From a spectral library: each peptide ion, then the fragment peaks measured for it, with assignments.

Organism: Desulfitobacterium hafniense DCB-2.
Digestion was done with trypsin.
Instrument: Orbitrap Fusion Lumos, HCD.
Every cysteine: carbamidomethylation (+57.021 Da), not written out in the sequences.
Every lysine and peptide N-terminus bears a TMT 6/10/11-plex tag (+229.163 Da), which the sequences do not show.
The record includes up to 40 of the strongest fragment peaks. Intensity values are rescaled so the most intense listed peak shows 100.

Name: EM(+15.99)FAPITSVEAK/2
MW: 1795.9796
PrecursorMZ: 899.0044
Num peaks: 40
175.120 14
178.249 21
178.256 31
183.151 13
188.161 11
230.172 100 intact tag
273.215 8
312.195 8 PIT internal
315.262 14
331.221 31 a1
343.257 25
359.216 41 b1
376.279 30 y1
414.258 11
428.347 8
442.254 23 b2-CH4SO
447.317 33 y2
456.342 17
506.252 11 b2
535.313 32
561.329 22
576.360 17 y3
589.323 42 b3-CH4SO
625.326 13 a3
632.366 17
653.322 13 b3
660.361 46 b4-CH4SO
675.429 10 y4
724.359 10 b4
762.462 18 y5
863.511 22 y6
867.004 28 precursor-CH4SO²⁺
980.442 8
1037.464 11
1071.633 17
1073.649 51 y8
1144.686 12 y9
1277.613 10
1390.697 9
1575.839 8
Estimated probability: 99%